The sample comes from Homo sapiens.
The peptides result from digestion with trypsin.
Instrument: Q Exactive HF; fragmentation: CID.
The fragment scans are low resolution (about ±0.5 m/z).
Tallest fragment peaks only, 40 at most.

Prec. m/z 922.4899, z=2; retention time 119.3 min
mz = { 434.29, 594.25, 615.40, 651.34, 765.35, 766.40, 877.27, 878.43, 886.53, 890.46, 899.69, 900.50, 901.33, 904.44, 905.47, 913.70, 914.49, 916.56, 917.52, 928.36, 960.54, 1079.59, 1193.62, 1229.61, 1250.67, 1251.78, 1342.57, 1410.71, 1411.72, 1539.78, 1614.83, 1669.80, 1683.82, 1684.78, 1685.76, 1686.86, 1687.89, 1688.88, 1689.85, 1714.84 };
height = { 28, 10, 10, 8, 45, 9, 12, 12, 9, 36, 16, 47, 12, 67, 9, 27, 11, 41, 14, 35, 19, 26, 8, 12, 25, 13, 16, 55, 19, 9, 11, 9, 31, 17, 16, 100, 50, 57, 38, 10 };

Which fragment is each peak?
615.40 is y5+, 916.56 is y8+, 1079.59 is y9+, 1193.62 is y10+, 1250.67 is y11+, 1410.71 is y12+, 434.29 is b1+, 594.25 is b2+, 651.34 is b3+, 765.35 is b4+, 928.36 is b5+, 1229.61 is b8+, 1342.57 is b9+, 1669.80 is b12+, 1539.78 is b11-NH3+, 900.50 is a5+, 913.70 is prec-H2O++, 766.40 is b4+ isotope, 917.52 is y8+ isotope, 1251.78 is y11+ isotope, 1411.72 is y12+ isotope

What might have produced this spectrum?
(tmtpro)-EC(cam)GNYPGFLTILR
Confidence: firm, 99%